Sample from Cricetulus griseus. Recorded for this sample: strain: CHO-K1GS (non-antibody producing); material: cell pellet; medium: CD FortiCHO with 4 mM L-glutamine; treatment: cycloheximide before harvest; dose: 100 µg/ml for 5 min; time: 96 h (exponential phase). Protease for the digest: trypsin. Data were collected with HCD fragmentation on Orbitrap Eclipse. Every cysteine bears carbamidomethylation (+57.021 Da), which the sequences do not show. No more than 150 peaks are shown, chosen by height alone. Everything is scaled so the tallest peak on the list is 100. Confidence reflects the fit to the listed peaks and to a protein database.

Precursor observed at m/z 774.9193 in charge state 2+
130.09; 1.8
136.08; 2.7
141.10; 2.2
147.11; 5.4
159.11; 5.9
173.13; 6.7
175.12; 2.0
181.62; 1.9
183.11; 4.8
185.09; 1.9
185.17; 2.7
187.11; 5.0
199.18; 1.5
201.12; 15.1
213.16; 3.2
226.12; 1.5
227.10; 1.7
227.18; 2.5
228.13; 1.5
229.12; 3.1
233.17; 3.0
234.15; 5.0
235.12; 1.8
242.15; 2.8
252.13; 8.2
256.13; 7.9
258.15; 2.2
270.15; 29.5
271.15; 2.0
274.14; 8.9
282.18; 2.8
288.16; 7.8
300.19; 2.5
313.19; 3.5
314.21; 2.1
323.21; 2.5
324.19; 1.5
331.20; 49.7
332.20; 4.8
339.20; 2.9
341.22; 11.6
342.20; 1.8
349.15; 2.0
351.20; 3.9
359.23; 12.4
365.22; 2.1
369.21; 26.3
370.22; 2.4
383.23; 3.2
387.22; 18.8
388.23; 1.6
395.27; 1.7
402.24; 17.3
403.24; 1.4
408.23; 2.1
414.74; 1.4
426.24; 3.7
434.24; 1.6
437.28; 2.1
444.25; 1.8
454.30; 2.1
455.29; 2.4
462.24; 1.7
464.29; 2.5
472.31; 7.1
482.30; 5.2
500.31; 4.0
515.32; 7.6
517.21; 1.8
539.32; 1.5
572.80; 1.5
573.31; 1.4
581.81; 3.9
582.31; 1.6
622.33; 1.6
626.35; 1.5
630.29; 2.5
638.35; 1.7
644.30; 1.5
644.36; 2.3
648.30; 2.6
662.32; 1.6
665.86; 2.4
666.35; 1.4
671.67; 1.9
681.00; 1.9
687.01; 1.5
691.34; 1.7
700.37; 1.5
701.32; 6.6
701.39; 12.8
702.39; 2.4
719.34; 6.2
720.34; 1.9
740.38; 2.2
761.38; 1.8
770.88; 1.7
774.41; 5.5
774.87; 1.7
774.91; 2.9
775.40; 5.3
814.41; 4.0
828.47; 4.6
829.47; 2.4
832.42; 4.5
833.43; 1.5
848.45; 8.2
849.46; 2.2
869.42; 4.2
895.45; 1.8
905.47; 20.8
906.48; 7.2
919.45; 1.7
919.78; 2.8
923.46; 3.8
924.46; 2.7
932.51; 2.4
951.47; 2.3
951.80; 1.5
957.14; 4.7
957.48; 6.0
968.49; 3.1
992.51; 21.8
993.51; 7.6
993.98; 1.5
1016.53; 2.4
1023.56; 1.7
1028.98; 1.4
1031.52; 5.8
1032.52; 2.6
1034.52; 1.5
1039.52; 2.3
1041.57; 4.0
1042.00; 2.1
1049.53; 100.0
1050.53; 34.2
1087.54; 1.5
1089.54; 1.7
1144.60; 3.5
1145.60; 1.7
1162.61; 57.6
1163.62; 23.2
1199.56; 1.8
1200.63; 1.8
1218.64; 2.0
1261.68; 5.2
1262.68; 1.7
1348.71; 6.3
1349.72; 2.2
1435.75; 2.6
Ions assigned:
- y1+ +K, 147.11
- y2+ +S, 234.15
- y3+ +P, 331.20
- y4+ +A, 402.24
- y5+ +L, 515.32
- y10+, 992.51
- y11+ +G, 1049.53
- y12+ +L, 1162.61
- y12++, 581.81
- y13+ +V, 1261.68
- y14+ +S, 1348.71
- y15+ +S, 1435.75
- b2+ +LS, 201.12
- b3+ +S, 288.16
- b4+ +V, 387.22
- b5+ +L, 500.31
- b7+ +GS, 644.36
- b8+ +G, 701.39
- b9+ +F, 848.45
- b10+ +G, 905.47
- b11+ +E, 1034.52
- b13+ +LA, 1218.64
- y1-NH3+, 130.09
- y3-H2O+, 313.19
- y11-H2O+, 1031.52
- y12-H2O+, 1144.60
- y12-H2O++, 572.80
- y14-H2O++, 665.86
- b2-H2O+, 183.11
- b3-H2O+, 270.15
- b4-H2O+, 369.21
- b5-H2O+, 482.30
- b6-H2O+, 539.32
- b7-H2O+, 626.35
- b13-H2O+, 1200.63
- a2+, 173.13
- a4+, 359.23
- a5+, 472.31
- p++, 774.91
- int SV-CO, 159.11
- int PS, 185.09
- int VL-CO, 185.17
- int SV, 187.11
- int VL, 213.16
- int APS, 256.13
- int LGS, 258.15
- int SSV, 274.14
- int LAP, 282.18
- int SVL, 300.19
- int GSGF, 349.15
- b3-H2O+ iso1, 271.15
- y3+ iso1, 332.20
- b4-H2O+ iso1, 370.22
- b4+ iso1, 388.23
- y4+ iso1, 403.24
- y12-H2O++ iso1, 573.31
- y12++ iso1, 582.31
- y14-H2O++ iso1, 666.35
- b8+ iso1, 702.39
- b9+ iso1, 849.46
- b10+ iso1, 906.48
- y10+ iso1, 993.51
- y11-H2O+ iso1, 1032.52
- y11+ iso1, 1050.53
- y12-H2O+ iso1, 1145.60
- y12+ iso1, 1163.62
- y13+ iso1, 1262.68
- y14+ iso1, 1349.72
Suggested sequence: LSSVLGSGFGELAPSK
Conf.: confident
Modified residues: none | Calculated mass: 1547.8195 Da | Matched intensity: 74% | Backbone bonds with an ion: 15 of 15 | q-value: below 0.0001
Probably co-isolated: EVLADRPLFPHVLCHNCAVEFNFGQK, 4+, precursor 775.14. Ions: b2+ 229.12, b3+ 342.20, y6+ 740.38, y7+ 869.42, y8+ 968.49, y9+ 1039.52, b9+ 1041.57, y10+ 1199.56